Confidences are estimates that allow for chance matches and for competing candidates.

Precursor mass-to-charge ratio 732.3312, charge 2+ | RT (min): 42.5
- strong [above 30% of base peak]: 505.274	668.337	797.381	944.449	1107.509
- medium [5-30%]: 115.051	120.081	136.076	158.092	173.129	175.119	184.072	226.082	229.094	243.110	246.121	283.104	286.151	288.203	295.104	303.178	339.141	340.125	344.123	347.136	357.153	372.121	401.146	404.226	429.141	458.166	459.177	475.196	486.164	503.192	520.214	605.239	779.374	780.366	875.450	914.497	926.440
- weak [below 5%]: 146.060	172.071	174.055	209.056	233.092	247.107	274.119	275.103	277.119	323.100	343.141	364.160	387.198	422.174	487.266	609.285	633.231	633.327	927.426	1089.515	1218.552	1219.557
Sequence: GGNQYFEYTTQR - 0.99
Theoretical neutral mass: 1462.6477 Da | Mass error: +0.1 ppm | Bond coverage: 10 of 11 | Source protein: Polypeptide N-acetylgalactosaminyltransferase 6 (GALNT6, Q8NCL4) | Residues the ladder does not order: none
Annotated peaks:
115.051,b2
120.081,imm F
136.076,imm Y
158.092,y1-17
172.071,int GN
175.119,y1
229.094,b3
243.110,int NQ
277.119,int FE
286.151,y2-17
303.178,y2
339.141,b4-18
340.125,b4-17
357.153,b4
387.198,y3-17
404.226,y3
487.266,y4-18
503.192,b5-17
505.274,y4
520.214,b5
609.285,y9-18^2
668.337,y5
779.374,y6-18
797.381,y6
926.440,y7-18
927.426,y7-17
944.449,y7
1107.509,y8
1218.552,y9-17
1219.557,y9-17 iso1

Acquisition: The sample is from Homo sapiens. Fragmentation: HCD.